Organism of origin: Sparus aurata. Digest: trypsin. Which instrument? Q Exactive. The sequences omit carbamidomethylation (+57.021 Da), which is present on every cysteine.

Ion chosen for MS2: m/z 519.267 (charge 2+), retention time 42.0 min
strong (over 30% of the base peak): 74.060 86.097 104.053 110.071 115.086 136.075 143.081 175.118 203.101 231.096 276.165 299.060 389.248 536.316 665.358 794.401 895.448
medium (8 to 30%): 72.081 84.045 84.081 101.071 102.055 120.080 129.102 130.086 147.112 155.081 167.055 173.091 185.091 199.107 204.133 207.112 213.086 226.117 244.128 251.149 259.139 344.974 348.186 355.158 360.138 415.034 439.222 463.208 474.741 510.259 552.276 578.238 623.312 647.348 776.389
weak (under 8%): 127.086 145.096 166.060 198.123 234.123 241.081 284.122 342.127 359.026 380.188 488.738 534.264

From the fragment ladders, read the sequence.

The neutral mass calculated from the precursor m/z 519.267 and charge 2+ is 1036.519 Da.

y ladder (C-terminus first), start = water + proton (19.018):
y1 175.118: +156.100 = R
y2 276.165: +101.047 = T
y3 389.248: +113.083 = L/I
y4 536.316: +147.068 = F
y5 665.358: +129.042 = E
y6 794.401: +129.043 = E
y7 895.448: +101.047 = T
What is left from the last y ion to MH+: 142.08 = tentatively A + A

We read the b series from the N-terminus, starting from a proton (1.007):
b2 143.081: +142.074 = tentatively A + A
b3 244.128: +101.047 = T

What the steps support is (142.074 Da)TEEFLTR; they leave the rest open. Mass does not tell L from I, so L stands for either.

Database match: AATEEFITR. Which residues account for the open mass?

142.074 Da is AA, whose residues add up to 142.074.
The peptide's calculated mass is 1036.519 Da.

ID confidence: 0.99
What each peak is:
- 74.06: imm(T)
- 84.05: imm(E-H2O)
- 86.10: imm(L/I)
- 102.06: imm(E)
- 115.09: a2
- 120.08: imm(F)
- 143.08: b2
- 145.10: AT-CO internal
- 155.08: AT-H2O internal
- 173.09: AT internal
- 175.12: y1
- 203.10: TE-CO internal
- 213.09: TE-H2O internal
- 226.12: b3-H2O
- 231.10: TE internal
- 244.13: b3
- 259.14: y2-NH3
- 276.17: y2
- 342.13: TEE-H2O internal
- 355.16: b4-H2O
- 360.14: TEE internal
- 389.25: y3
- 439.22: y7-H2O++
- 474.74: y8-H2O++
- 510.26: precursor-H2O++
- 536.32: y4
- 647.35: y5-H2O
- 665.36: y5
- 776.39: y6-H2O
- 794.40: y6
- 895.45: y7
Likely also present: LHETAAM(ox)AAQHSMVDDGSGK, charge 4, m/z 518.73; its peaks: y1 147.11, y2 204.13, b2 251.15, y4 348.19, b3 380.19, b5 552.28, y6 578.24, b6 623.31